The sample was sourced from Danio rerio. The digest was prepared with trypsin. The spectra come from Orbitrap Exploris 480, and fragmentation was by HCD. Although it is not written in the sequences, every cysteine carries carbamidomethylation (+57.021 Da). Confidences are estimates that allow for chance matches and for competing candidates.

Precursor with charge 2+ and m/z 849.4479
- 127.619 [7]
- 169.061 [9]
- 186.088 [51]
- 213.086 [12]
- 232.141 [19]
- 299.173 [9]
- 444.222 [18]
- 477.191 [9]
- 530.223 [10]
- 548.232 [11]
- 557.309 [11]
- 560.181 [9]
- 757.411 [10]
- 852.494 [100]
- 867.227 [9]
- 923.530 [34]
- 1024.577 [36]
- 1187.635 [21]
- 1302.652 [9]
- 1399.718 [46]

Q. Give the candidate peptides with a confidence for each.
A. GQLPDYTAPVVLPDGR
Posterior probability: 0.99

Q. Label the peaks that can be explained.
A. y2 +GR = 232.141 | y4 +PD = 444.222 | y5 +L = 557.309 | y8 +PVV = 852.494 | y9 +A = 923.530 | y10 +T = 1024.577 | y11 +Y = 1187.635 | y12 +D = 1302.652 | y13 +P = 1399.718 | b2 +GQ = 186.088 | b3 +L = 299.173 | b2-17 = 169.061 | int(PD) = 213.086 | int(PDYTA) = 548.232